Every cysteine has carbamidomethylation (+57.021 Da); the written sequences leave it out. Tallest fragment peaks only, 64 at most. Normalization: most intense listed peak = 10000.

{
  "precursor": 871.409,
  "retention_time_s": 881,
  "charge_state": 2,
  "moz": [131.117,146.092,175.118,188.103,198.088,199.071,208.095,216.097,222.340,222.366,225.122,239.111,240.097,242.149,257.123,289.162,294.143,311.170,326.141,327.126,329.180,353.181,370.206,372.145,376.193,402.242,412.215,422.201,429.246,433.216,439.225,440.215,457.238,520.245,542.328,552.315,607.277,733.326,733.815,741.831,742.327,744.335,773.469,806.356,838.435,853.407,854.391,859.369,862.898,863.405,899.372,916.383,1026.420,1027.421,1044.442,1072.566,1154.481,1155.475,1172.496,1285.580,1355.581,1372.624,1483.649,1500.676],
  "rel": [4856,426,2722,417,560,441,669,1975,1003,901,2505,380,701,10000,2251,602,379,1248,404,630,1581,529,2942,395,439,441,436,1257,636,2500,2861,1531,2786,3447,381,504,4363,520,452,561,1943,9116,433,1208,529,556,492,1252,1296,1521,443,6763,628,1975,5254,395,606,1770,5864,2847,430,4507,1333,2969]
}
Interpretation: LQQSLQQGN[Deamidated]HSSGSNR (very strong)
Mods: deamidation on N9
Molecular formula: C68H112N26O28
Monoisotopic mass: 1740.8139 Da
Intensity explained: 85%
Cleavages seen: 14 of 15
Protein's organism: Mus musculus
Measured neutral mass: 1740.803 Da
Order not fixed by the main ion series: L1-Q2
Explained peaks: 175.118 is y1, 289.162 is y2, 376.193 is y3, 433.216 is y4, 520.245 is y5, 607.277 is y6, 744.335 is y7, 859.369 is y8, 916.383 is y9, 1044.442 is y10, 1172.496 is y11, 1285.580 is y12, 1372.624 is y13, 1500.676 is y14, 242.149 is b2, 370.206 is b3, 457.238 is b4, 1026.420 is y10-H2O, 1027.421 is y10-NH3, 1154.481 is y11-H2O, 1155.475 is y11-NH3, 1355.581 is y13-NH3, 1483.649 is y14-NH3, 741.831 is y14-H2O^2+, 742.327 is y14-NH3^2+, 806.356 is y15-NH3^2+, 225.122 is b2-NH3, 353.181 is b3-NH3, 439.225 is b4-H2O, 440.215 is b4-NH3, 552.315 is b5-H2O, 429.246 is a4, 862.898 is precursor-NH3^2+, 188.103 is internal QS-CO, 198.088 is internal QS-H2O, 216.097 is internal QS, 257.123 is internal QQ, 311.170 is internal QSL-H2O, 329.180 is internal QSL, 863.405 is precursor-NH3^2+ isotope

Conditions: The sample analysed here came from Mus musculus. Experimental condition: material: male germ cells; fraction: fraction 1. Proteins were digested with trypsin. Tandem mass spectra were obtained on Q Exactive HF by means of HCD fragmentation.